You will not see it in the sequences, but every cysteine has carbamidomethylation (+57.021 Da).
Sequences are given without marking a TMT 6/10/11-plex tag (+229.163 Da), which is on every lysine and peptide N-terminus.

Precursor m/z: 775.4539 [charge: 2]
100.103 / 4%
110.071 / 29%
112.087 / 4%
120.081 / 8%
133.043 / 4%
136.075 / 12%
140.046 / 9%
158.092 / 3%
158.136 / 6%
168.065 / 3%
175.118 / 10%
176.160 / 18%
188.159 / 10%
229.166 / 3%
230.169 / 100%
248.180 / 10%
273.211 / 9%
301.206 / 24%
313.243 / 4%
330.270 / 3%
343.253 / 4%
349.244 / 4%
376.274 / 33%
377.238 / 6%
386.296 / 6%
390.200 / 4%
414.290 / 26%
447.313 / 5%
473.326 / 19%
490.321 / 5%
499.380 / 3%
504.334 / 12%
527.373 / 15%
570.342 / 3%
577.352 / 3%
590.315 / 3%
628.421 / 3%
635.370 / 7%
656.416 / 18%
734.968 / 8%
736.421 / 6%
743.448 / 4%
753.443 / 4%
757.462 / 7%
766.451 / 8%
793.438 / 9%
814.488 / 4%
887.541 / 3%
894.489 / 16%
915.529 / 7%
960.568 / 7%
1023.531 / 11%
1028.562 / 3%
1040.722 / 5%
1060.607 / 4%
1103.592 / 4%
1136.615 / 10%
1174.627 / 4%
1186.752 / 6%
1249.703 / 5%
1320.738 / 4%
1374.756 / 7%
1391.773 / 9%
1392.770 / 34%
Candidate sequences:
* ALLETGTMGAK (high)
Modifications: only the fixed ones | Calculated mass: 1548.8951 Da | Precursor error: -1.2 ppm | Matched intensity: 56% | Bond coverage: 10 of 10 | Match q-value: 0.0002 | Protein's organism: Nematostella vectensis | Stretches of unproven order: none
Assignments: {"intact tag": 230.169, "a1": 273.211, "b1": 301.206, "y1": 376.274, "a2": 386.296, "b2": 414.290, "y2": 447.313, "a3": 499.380, "y3": 504.334, "b3": 527.373, "a4": 628.421, "y4": 635.370, "b4": 656.416, "y5": 736.421, "b5": 757.462, "parent-H2O++": 766.451, "y6": 793.438, "b6": 814.488, "a7": 887.541, "y7": 894.489, "b7": 915.529, "y8": 1023.531, "b8-H2O": 1028.562, "b9": 1103.592, "y9": 1136.615, "b10": 1174.627, "y10": 1249.703}

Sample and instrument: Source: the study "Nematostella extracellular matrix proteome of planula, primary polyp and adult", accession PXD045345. The sample was prepared from Nematostella vectensis. Protease used: trypsin. The mass spectrometer was Q Exactive.